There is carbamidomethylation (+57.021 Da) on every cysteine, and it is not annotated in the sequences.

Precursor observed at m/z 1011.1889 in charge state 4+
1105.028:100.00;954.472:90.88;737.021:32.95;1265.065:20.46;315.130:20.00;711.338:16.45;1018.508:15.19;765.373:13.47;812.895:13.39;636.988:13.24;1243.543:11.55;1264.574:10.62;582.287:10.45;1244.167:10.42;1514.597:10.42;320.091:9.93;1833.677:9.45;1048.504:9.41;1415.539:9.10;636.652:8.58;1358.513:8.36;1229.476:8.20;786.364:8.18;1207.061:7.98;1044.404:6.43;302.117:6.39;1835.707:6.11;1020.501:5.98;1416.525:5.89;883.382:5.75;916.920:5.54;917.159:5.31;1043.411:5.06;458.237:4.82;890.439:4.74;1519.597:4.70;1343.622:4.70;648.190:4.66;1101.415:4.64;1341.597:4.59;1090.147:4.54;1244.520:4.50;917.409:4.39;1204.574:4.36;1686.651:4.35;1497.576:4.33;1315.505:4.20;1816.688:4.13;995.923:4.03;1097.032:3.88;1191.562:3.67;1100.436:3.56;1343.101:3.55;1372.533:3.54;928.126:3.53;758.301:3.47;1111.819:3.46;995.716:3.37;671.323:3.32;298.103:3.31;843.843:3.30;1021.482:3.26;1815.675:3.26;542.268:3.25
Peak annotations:
298.103	b3-17
302.117	internal-P(ox)GM
315.130	b3
320.091	internal-DGM(ox)
458.237	y4
542.268	y16^3+
582.287	b6
636.652	y19^3+
636.988	y19^3+ isotope
671.323	y13^2+
711.338	b7
737.021	y22^3+
765.373	y7
812.895	y16^2+
883.382	b9
954.472	y19^2+
1018.508	y10
1043.411	b10
1048.504	y21^2+
1100.436	b11
1105.028	y22^2+
1204.574	y12
1207.061	y24^2+
1229.476	b12
1264.574	y25^2+
1265.065	y25^2+ isotope
1358.513	b13
1415.539	b14
1497.576	b15-17
1514.597	b15
1686.651	b17
1815.675	b18-18
1816.688	b18-18 isotope
1833.677	b18
Best match: QGEPGLEGDCGEEGVDGM(ox)P(ox)GMP(ox)GLP(ox)GIHGEPGVP(ox)GHPGER, likely

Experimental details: The study covers Caenorhabditis briggsae and Pristionchus pacificus. Sample conditions: material: whole animals (gravid adults); genotype: wild type; treatment: IgG control (rabbit IgG); time: adult; extract: immunoprecipitation. Protease: trypsin. The instrument was Q Exactive Plus, and the fragmentation method was HCD.